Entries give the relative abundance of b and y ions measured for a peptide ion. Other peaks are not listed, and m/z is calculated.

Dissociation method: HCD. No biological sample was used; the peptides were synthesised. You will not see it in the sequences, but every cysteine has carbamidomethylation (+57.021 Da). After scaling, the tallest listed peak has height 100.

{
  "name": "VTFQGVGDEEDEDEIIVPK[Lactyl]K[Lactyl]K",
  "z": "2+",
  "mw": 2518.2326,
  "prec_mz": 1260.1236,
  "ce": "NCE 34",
  "peak_mz": [147.11, 201.12, 347.23, 476.25, 533.27, 547.34, 644.40, 743.47, 856.55],
  "height": [3, 5, 25, 3, 5, 7, 100, 19, 6],
  "ion": ["y1", "b2", "y2", "b4", "b5", "y3", "y4", "y5", "y6"]
}

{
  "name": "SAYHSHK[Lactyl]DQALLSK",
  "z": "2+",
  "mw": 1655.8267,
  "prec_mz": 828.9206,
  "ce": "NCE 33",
  "peak_mz": [147.11, 159.08, 234.14, 347.23, 459.20, 460.31, 499.72, 531.35, 546.23, 563.75, 599.27, 599.82, 655.81, 659.41, 668.35, 683.29, 749.89, 755.87, 774.44, 883.41, 974.55, 998.43, 1111.61, 1126.49, 1197.53, 1198.64, 1310.61, 1335.70, 1423.70],
  "height": [17, 3, 50, 29, 13, 12, 8, 6, 10, 60, 100, 4, 17, 8, 15, 7, 9, 4, 5, 7, 11, 16, 16, 14, 22, 17, 28, 3, 12],
  "ion": ["y1", "b2", "y2", "y3", "b4", "y4", "b8^2", "y5", "b5", "b9^2", "b10^2", "y10^2", "b11^2", "y6", "y11^2", "b6", "y12^2", "b13^2", "y7", "b7", "y8", "b8", "y9", "b9", "b10", "y10", "b11", "y11", "b12"]
}

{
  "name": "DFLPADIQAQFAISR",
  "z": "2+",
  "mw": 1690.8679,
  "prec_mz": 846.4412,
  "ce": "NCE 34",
  "peak_mz": [175.12, 262.15, 263.10, 375.24, 376.19, 446.27, 593.34, 658.85, 721.40, 792.44, 920.49, 1033.58, 1148.61, 1219.64, 1316.70],
  "height": [38, 17, 57, 9, 8, 12, 11, 15, 16, 37, 56, 34, 37, 24, 100],
  "ion": ["y1", "y2", "b2", "y3", "b3", "y4", "y5", "y12^2", "y6", "y7", "y8", "y9", "y10", "y11", "y12"]
}

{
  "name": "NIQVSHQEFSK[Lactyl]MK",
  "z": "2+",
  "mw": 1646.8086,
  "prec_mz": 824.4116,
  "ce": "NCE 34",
  "peak_mz": [147.11, 228.13, 278.15, 356.19, 679.35, 712.37, 969.47, 1106.53, 1193.56, 1292.63, 1420.69],
  "height": [100, 77, 37, 71, 21, 25, 38, 49, 86, 50, 24],
  "ion": ["y1", "b2", "y2", "b3", "b6", "y5", "y7", "y8", "y9", "y10", "y11"]
}

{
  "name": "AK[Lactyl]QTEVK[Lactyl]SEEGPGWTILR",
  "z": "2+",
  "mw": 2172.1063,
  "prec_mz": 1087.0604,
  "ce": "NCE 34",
  "peak_mz": [175.12, 272.16, 288.20, 400.22, 502.33, 842.49, 899.51, 1244.63, 1444.74],
  "height": [100, 65, 25, 35, 18, 28, 48, 87, 52],
  "ion": ["y1", "b2", "y2", "b3", "y4", "y7", "y8", "y11", "y12"]
}

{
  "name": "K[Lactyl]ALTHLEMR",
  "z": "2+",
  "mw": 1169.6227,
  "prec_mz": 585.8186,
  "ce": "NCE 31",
  "peak_mz": [175.12, 272.16, 306.16, 343.18, 385.24, 393.70, 433.24, 435.20, 486.29, 548.29, 623.35, 685.35, 736.44, 786.39, 865.48, 899.48, 970.51],
  "height": [100, 60, 30, 4, 20, 18, 2, 11, 1, 18, 4, 23, 5, 65, 19, 21, 27],
  "ion": ["y1", "b2", "y2", "y5^2", "b3", "y6^2", "b7^2", "y3", "b4", "y4", "b5", "y5", "b6", "y6", "b7", "y7", "y8"]
}

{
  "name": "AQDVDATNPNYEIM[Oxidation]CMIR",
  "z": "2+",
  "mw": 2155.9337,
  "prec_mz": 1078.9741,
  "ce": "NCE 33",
  "peak_mz": [175.12, 200.10, 288.20, 315.13, 414.20, 419.24, 529.23, 600.26, 701.31, 726.31, 815.35],
  "height": [26, 52, 6, 100, 10, 7, 14, 7, 6, 3, 4],
  "ion": ["y1", "b2", "y2", "b3", "b4", "y3", "b5", "b6", "b7", "y5", "b8"]
}

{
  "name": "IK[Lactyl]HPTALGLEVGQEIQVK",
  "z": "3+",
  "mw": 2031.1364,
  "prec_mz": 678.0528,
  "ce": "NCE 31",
  "peak_mz": [147.11, 157.61, 244.17, 246.18, 314.21, 325.19, 360.71, 372.72, 374.24, 401.23, 417.25, 445.76, 450.76, 451.27, 487.32, 502.30, 515.28, 566.82, 616.36, 616.37, 649.37, 708.90, 720.40, 744.43, 773.42, 791.45, 801.45, 829.96, 833.49, 859.98, 890.51, 893.99, 900.51, 1003.59, 1029.56, 1132.64, 1142.64, 1199.66, 1231.70, 1288.73, 1416.78, 1786.97],
  "height": [31, 1, 6, 14, 8, 5, 6, 7, 21, 6, 7, 26, 4, 39, 22, 17, 2, 10, 24, 24, 6, 4, 20, 19, 17, 3, 100, 1, 14, 1, 66, 3, 54, 29, 14, 38, 5, 2, 4, 1, 1, 1],
  "ion": ["y1", "b2^2", "y4^2", "y2", "b2", "b5^2", "b6^2", "y6^2", "y3", "y7^2", "b7^2", "b8^2", "y8^2", "b3", "y4", "b9^2", "y9^2", "b10^2", "b11^2", "y5", "b5", "b13^2", "b6", "y6", "b14^2", "y15^2", "y7", "b15^2", "b7", "y16^2", "b8", "b16^2", "y8", "b9", "y9", "b10", "y10", "y11", "b11", "b12", "b13", "b16"]
}